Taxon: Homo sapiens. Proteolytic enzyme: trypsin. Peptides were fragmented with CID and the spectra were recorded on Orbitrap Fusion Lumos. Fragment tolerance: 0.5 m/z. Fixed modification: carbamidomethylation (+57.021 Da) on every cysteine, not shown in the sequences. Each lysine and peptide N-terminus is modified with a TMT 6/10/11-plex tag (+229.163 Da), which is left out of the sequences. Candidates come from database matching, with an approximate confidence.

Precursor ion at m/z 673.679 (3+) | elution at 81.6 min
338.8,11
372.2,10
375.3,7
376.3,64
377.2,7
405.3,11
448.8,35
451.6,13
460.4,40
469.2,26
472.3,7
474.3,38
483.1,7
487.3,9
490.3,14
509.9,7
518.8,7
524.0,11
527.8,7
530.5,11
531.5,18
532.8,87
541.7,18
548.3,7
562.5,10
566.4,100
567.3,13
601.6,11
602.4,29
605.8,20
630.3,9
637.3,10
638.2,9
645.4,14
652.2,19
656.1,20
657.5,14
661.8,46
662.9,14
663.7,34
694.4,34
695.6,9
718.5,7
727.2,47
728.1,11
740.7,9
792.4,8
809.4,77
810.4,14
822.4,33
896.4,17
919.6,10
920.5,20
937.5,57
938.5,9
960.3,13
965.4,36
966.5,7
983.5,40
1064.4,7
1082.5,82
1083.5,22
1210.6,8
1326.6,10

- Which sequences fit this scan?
  FIM(ox)GDSSVQDQW(kyn)K, 90%

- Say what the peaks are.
  566.4 y2, 532.8 b8-H2O(2+), 1082.5 b8, 809.4 y4 or b5, 376.3 y1, 937.5 y5, 727.2 b11(2+), 983.5 b7, 965.4 b7-H2O, 448.8 b6(2+), 694.4 y3 or b4, 663.7 y9(2+) or b10(2+), 469.2 y5(2+), 1083.5 b8 isotope, 605.8 y8(2+) or b9(2+), 920.5 y5-NH3, 541.7 b8(2+), 896.4 b6, 490.3 b2, 567.3 y2 isotope, 405.3 y4(2+) or b5(2+), 637.3 b3, 562.5 y7(2+), 938.5 y5 isotope, 792.4 y4-NH3 or b5-NH3, 1064.4 b8-H2O, 518.8 y6(2+), 377.2 b1, 483.1 b7-H2O(2+), 718.5 b11-H2O(2+), 472.3 b2-H2O, 548.3 y2-H2O, 509.9 y6-H2O(2+), 966.5 b7-H2O isotope